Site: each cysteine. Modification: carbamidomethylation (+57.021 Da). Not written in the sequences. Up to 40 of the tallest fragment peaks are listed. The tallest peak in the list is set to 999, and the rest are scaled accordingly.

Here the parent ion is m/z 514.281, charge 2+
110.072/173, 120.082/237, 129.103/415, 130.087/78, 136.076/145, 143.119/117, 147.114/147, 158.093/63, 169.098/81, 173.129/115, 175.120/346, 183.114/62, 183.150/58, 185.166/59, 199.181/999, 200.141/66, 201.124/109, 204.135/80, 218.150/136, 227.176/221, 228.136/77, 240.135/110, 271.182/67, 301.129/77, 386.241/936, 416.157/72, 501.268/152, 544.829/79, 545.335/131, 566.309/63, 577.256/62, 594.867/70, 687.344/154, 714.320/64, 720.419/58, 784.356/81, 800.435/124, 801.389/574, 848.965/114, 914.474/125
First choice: IINWDPAAK
Assignment confidence: 0.99
Matched intensity: 66%
Cleavages seen: 7 of 8
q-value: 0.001
Order not fixed by the main ion series: P6-A7
Fragment annotation:
147.114	y1
218.150	y2
386.241	y4
501.268	y5
687.344	y6
801.389	y7
914.474	y8
227.176	b2
129.103	y1-18
130.087	y1-17
200.141	y2-18
201.124	y2-17
199.181	a2
169.098	internal PA
228.136	internal IN
240.135	internal PAA
301.129	internal NW
416.157	internal NWD

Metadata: The digesting enzyme was trypsin. How were the spectra acquired? On Q Exactive HF, using HCD.